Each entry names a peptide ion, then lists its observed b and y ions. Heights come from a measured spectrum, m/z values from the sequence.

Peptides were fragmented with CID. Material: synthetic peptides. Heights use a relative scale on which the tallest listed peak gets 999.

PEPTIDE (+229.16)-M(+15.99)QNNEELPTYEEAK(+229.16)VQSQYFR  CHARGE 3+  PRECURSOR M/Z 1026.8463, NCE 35
678.385: 500 = y9++,
742.907: 500 = y10++,
927.468: 749 = y7,
988.010: 749 = y14++,
991.435: 500 = b6,
1044.552: 999 = y15++,
1104.519: 250 = b7,
1109.073: 250 = y16++

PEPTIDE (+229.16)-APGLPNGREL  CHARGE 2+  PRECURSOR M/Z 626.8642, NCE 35
301.207: 330 = b1,
399.727: 10 = y7++,
455.282: 40 = b3,
474.267: 20 = y4,
476.764: 50 = y9++,
496.796: 210 = b8++,
561.317: 140 = b9++,
568.366: 290 = b4,
685.363: 200 = y6,
779.461: 40 = b6,
798.447: 20 = y7,
836.483: 20 = b7,
855.468: 30 = y8,
952.521: 999 = y9

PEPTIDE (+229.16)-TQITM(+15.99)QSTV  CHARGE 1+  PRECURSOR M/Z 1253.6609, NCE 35
459.276: 370 = b2,
572.361: 709 = b3,
581.260: 20 = y5,
673.408: 769 = b4,
682.308: 30 = y6,
795.392: 10 = y7,
820.444: 420 = b5,
923.450: 50 = y8,
948.502: 909 = b6,
1035.534: 889 = b7,
1136.582: 999 = b8

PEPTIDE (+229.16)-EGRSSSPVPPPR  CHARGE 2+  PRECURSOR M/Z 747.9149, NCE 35
272.172: 30 = y2,
359.213: 40 = b1,
369.224: 60 = y3,
416.234: 40 = b2,
417.219: 20 = b6++,
418.735: 10 = y8++,
466.277: 410 = y4,
515.280: 70 = b8++,
540.301: 20 = y10++,
563.806: 130 = b9++,
565.346: 10 = y5,
568.812: 999 = y11++,
572.335: 140 = b3,
612.333: 190 = b10++,
659.367: 100 = b4,
660.859: 160 = b11++,
662.398: 160 = y6,
833.431: 50 = b6,
836.462: 90 = y8,
923.495: 190 = y9,
930.484: 20 = b7,
1029.553: 629 = b8,
1079.596: 10 = y10,
1126.605: 30 = b9,
1136.617: 30 = y11,
1223.658: 30 = b10,
1320.711: 80 = b11

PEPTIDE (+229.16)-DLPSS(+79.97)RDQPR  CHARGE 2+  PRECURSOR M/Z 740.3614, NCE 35
272.172: 100 = y2,
345.197: 519 = b1,
400.230: 589 = y3,
419.682: 10 = y6++,
458.281: 160 = b2,
463.198: 60 = y7++,
483.236: 30 = b6++,
511.724: 90 = y8++,
515.257: 150 = y4,
555.334: 50 = b3,
568.266: 180 = y9++,
604.779: 80 = b8++,
642.366: 999 = b4,
653.306: 110 = b9++,
671.358: 100 = y5,
809.364: 30 = b5,
838.357: 30 = y6,
925.389: 60 = y7,
965.465: 90 = b6,
1022.442: 170 = y8,
1080.492: 360 = b7,
1135.526: 350 = y9,
1208.551: 130 = b8,
1305.604: 30 = b9

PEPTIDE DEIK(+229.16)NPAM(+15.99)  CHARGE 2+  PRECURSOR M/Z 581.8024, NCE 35
166.053: 60 = y1,
237.090: 80 = y2,
245.077: 80 = b2,
334.143: 609 = y3,
358.161: 50 = b3,
403.226: 50 = y5++,
415.234: 20 = b5++,
448.186: 500 = y4,
459.768: 270 = y6++,
463.761: 100 = b6++,
499.279: 649 = b7++,
524.289: 50 = y7++,
715.419: 629 = b4,
805.444: 260 = y5,
829.462: 999 = b5,
918.528: 30 = y6,
926.514: 20 = b6,
997.552: 559 = b7

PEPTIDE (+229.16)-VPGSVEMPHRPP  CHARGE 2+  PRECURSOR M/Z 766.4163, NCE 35
329.239: 390 = b1,
369.224: 20 = y3,
426.291: 10 = b2,
483.313: 10 = b3,
506.283: 20 = y4,
553.774: 20 = y10++,
570.345: 40 = b4,
582.308: 40 = b9++,
602.301: 110 = y11++,
603.336: 170 = y5,
660.358: 619 = b10++,
669.413: 70 = b5,
708.885: 50 = b11++,
734.377: 290 = y6,
798.456: 160 = b6,
863.419: 40 = y7,
929.496: 110 = b7,
962.488: 30 = y8,
1026.549: 30 = b8,
1049.520: 20 = y9,
1106.541: 30 = y10,
1163.608: 20 = b9,
1203.594: 999 = y11,
1319.709: 30 = b10

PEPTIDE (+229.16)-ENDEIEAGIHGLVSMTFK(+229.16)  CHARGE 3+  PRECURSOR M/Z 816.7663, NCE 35
359.213: 29 = b1,
376.276: 174 = y1,
473.256: 116 = b2,
523.344: 101 = y2,
556.323: 14 = y8++,
588.283: 101 = b3,
624.392: 203 = y3,
624.852: 87 = y9++,
669.330: 232 = b10++,
681.394: 999 = y10++,
697.841: 405 = b11++,
709.905: 29 = y11++,
717.325: 116 = b4,
745.424: 246 = y12++,
754.383: 434 = b12++,
755.432: 145 = y4,
803.917: 319 = b13++,
830.409: 58 = b5,
842.464: 348 = y5,
847.433: 72 = b14++,
866.487: 43 = y14++,
912.954: 14 = b15++,
931.008: 72 = y15++,
941.533: 217 = y6,
959.452: 116 = b6,
963.477: 116 = b16++,
988.522: 43 = y16++,
1030.489: 43 = b7,
1037.012: 72 = b17++,
1045.543: 29 = y17++,
1054.617: 58 = y7,
1087.510: 101 = b8,
1111.638: 203 = y8,
1200.595: 188 = b9,
1248.697: 29 = y9

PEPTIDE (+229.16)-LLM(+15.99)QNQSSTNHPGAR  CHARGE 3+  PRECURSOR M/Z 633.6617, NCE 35
303.178: 130 = y3,
326.170: 43 = y6++,
343.254: 130 = b1,
376.694: 434 = y7++,
400.230: 999 = y4,
420.210: 130 = y8++,
456.338: 261 = b2,
463.726: 174 = y9++,
527.755: 87 = y10++,
537.289: 217 = y5,
584.776: 348 = y11++,
603.374: 478 = b3,
648.806: 87 = y12++,
651.332: 174 = y6,
722.323: 43 = y13++,
731.432: 217 = b4,
750.377: 608 = b11++,
752.380: 217 = y7,
778.865: 87 = y14++,
798.904: 130 = b12++,
827.414: 87 = b13++,
839.412: 348 = y8,
845.475: 130 = b5,
862.933: 261 = b14++,
926.444: 434 = y9,
973.534: 87 = b6,
1054.502: 43 = y10,
1060.566: 87 = b7,
1362.688: 43 = b10